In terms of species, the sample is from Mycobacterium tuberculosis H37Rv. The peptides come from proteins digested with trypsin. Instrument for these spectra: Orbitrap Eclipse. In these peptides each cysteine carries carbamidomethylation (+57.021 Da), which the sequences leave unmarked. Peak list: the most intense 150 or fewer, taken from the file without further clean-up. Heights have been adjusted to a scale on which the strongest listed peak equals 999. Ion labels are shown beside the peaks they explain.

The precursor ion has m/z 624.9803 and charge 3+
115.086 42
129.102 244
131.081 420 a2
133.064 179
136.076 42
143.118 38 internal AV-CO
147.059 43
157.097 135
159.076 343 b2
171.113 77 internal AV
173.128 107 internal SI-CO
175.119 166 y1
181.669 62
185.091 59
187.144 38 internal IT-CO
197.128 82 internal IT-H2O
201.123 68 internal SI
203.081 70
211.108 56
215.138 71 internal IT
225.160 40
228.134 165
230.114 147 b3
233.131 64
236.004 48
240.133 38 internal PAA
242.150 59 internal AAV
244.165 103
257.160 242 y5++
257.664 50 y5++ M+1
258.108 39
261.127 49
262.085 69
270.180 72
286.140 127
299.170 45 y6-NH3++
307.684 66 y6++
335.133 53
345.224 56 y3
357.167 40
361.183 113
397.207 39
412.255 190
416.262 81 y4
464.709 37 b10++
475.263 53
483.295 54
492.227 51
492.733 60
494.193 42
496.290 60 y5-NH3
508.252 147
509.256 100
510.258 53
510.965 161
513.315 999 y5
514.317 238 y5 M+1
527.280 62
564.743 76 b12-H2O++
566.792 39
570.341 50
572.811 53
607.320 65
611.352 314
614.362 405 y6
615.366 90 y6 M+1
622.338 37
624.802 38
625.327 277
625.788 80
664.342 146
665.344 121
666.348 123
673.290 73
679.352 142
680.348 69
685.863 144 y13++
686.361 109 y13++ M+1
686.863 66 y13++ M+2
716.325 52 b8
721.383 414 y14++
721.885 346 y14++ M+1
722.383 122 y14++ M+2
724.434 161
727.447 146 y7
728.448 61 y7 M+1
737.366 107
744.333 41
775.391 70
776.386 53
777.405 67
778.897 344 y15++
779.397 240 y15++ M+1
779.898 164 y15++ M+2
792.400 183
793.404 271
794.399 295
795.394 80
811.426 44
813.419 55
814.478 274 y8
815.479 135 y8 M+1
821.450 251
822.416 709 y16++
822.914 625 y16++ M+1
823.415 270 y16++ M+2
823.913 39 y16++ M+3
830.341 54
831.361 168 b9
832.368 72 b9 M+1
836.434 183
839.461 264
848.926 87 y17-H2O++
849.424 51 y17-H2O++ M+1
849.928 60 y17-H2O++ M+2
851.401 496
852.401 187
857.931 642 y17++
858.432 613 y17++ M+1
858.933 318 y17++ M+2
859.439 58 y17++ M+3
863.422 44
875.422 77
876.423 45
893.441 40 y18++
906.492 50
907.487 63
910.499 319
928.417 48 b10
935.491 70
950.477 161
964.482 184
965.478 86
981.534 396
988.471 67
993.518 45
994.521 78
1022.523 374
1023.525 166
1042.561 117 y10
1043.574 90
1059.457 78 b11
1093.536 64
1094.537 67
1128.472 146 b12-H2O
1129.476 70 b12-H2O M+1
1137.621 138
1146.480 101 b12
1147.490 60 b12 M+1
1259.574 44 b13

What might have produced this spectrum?
SAASDAGRDPMSITPAAVR
Confidence: 99%
Probable co-eluting peptide: GVEIGDGFQTAR, 2+, precursor 625.31. Ions: b2 157.10, b3 286.14, y4 475.26, y6 679.35, y8 851.40, y9 964.48